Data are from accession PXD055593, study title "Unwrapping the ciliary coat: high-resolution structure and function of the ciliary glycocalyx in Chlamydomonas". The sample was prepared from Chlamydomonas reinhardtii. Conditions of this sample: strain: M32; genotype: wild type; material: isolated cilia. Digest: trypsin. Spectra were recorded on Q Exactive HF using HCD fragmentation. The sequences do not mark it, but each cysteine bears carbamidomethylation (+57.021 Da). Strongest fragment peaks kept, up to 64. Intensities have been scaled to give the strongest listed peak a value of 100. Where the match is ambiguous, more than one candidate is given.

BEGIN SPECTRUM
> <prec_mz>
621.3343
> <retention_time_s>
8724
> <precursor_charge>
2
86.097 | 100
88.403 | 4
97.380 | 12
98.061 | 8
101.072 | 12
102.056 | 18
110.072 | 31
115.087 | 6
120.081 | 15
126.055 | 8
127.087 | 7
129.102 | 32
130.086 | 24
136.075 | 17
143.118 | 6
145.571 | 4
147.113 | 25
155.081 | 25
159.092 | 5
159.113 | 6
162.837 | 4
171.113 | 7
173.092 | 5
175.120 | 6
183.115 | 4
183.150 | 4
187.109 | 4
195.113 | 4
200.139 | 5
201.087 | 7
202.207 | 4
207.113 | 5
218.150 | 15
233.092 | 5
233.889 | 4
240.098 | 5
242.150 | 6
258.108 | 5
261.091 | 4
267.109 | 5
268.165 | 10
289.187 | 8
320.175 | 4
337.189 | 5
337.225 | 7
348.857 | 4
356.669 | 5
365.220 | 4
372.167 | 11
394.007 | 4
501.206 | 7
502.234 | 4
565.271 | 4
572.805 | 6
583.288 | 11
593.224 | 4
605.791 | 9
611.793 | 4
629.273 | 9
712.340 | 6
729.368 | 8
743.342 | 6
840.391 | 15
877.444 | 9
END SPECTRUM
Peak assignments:
147.113 → y1 +K
218.150 → y2 +A
289.187 → y3 +A
877.444 → y8
572.805 → y11(2+) +PGL
195.113 → b2 +PP
365.220 → b4 +GL
583.288 → b6 +SM
712.340 → b7 +E
840.391 → b8 +Q
129.102 → y1-H2O
130.086 → y1-NH3
200.139 → y2-H2O
337.225 → a4
268.165 → int PGL
502.234 → int MEQL
86.097 → Imm-L/I
101.072 → Imm-Q
102.056 → Imm-E
What it could be:
- PPGLSMEQLAAK (confidence 99%)
Mods: none
Chemical formula: C54H92N14O17S
Theoretical neutral mass: 1240.6486 Da
Precursor error: +4.4 ppm
Organism: Chlamydomonas reinhardtii
Neutral mass: 1240.654 Da